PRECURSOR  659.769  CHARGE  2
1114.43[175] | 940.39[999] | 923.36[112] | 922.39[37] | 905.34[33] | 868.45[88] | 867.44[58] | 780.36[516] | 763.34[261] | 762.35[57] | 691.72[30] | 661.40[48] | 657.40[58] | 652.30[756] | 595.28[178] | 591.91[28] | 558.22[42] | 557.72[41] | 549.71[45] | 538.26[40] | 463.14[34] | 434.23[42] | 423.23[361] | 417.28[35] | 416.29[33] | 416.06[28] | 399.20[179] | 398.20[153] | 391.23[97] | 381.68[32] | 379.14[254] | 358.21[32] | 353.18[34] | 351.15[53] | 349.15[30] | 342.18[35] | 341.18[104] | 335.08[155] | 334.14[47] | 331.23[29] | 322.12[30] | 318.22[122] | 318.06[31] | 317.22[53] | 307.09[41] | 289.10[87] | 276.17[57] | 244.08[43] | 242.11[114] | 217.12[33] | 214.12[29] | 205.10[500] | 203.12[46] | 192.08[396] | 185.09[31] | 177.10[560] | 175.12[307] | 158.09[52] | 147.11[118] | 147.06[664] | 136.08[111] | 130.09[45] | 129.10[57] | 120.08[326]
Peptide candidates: {"(+43.01)-GFMC(+57.02)QGGDFTR": "99%"}
Formula: C54H79N17O18S2
Theoretical neutral mass: 1317.5230 Da
Observed mass: 1317.523 Da
Labelled peaks:
imm(F) 120.08
y1-NH3 158.09
y1 175.12
y2 276.17
internal C(+57.02)Q 289.10
a3 351.15
b3 379.14
y7-H2O++ 381.68
y3 423.23
y4 538.26
y5 595.28
y6 652.30
y7-H2O 762.35
y7-NH3 763.34
y7 780.36
y8-H2O 922.39
y8-NH3 923.36
y8 940.39

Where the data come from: In terms of species, the sample is from Homo sapiens. The sample: run type: fraction series; strain: MHCC97H; material: cells; health: hepatocellular carcinoma; method: Q Exactive, data-dependent LC-MS/MS. The data were collected using HCD fragmentation.